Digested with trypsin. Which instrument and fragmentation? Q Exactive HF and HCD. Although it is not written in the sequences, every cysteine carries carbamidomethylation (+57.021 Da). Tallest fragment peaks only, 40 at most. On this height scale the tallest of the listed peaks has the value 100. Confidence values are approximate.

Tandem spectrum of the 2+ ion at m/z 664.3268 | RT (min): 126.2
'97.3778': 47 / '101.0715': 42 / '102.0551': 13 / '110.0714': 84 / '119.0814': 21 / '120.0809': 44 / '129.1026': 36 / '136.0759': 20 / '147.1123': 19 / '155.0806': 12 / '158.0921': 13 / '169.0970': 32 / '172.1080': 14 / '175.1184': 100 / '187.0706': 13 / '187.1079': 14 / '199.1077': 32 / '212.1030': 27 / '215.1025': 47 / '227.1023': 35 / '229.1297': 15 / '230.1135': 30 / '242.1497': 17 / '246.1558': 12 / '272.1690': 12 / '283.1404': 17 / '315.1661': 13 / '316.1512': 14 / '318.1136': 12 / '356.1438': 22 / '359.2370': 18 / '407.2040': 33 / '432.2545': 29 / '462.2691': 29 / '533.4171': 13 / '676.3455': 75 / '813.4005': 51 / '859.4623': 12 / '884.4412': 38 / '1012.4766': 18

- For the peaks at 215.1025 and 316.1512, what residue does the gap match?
  The residue matching the gap of 101.0487 is threonine (T), residue mass 101.0477.

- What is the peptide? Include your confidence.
  VDTQAHGMELAR, confident, 99%

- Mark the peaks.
  y1+: 175.1184
imm. H: 110.0714
y6+: 676.3455
y7+: 813.4005
b2+: 215.1025
imm. Q: 101.0715
y8+: 884.4412
y7++: 407.2040
TQ internal: 230.1135
TQ-H2O internal: 212.1030
y3+: 359.2370
y2-NH3+: 229.1297
b3+: 316.1512
a2+: 187.1079
y1-NH3+: 158.0921
imm. E: 102.0551
GME internal: 318.1136
y2+: 246.1558

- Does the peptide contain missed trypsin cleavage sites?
  No site was missed.

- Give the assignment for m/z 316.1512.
  The identity of the m/z 316.1512 peak is b3+: the first 3 residues (VDT), charge 1+.

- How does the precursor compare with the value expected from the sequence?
  The error is +3.0 ppm relative to the theoretical m/z of 664.3248.

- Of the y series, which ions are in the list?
  y1, y2, y3, y6, y7 and y8.